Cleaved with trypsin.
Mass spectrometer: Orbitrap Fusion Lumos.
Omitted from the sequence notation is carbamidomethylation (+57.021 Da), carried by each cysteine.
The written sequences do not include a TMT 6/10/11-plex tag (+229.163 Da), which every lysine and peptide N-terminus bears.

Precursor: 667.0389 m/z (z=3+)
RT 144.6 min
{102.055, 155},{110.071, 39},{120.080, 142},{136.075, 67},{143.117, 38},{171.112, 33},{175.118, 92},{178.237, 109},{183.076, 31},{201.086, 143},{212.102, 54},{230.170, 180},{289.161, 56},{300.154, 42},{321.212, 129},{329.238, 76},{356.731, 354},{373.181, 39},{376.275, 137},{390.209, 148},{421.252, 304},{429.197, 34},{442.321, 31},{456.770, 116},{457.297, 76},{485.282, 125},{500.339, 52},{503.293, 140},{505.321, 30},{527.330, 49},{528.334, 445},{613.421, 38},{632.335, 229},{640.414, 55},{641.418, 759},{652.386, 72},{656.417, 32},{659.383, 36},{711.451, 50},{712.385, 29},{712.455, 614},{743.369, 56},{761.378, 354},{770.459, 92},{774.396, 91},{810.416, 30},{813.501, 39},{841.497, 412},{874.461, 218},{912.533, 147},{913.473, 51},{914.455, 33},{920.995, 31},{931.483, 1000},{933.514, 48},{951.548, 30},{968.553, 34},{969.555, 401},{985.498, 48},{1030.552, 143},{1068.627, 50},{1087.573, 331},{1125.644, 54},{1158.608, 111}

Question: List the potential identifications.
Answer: VAGALAEAGVGLEEITNR
Confidence: 99%
Not ruled out: none

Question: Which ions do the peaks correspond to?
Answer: {"imm E": 102.055, "int(GL-28)": 143.117, "int(GL)": 171.112, "y_1": 175.118, "int(AE-18)": 183.076, "int(AE)": 201.086, "tag ion": 230.170, "y_2": 289.161, "int(GLE)": 300.154, "b_1": 329.238, "y_3-17": 373.181, "y_3": 390.209, "int(GLEE)": 429.197, "b_3": 457.297, "y_4-18": 485.282, "a_4": 500.339, "y_4": 503.293, "b_4": 528.334, "a_5": 613.421, "y_5": 632.335, "b_5": 641.418, "b_6": 712.455, "y_6-18": 743.369, "y_6": 761.378, "a_7": 813.501, "b_7": 841.497, "y_7": 874.461, "b_8": 912.533, "y_8-18": 913.473, "y_8-17": 914.455, "y_8": 931.483, "b_9-18": 951.548, "b_9": 969.555, "y_9": 1030.552, "b_10": 1068.627, "y_10": 1087.573, "b_11": 1125.644, "y_11": 1158.608}

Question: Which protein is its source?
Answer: Triokinase/FMN cyclase (TKFC, A0ABI8AB51), residues 163 to 180.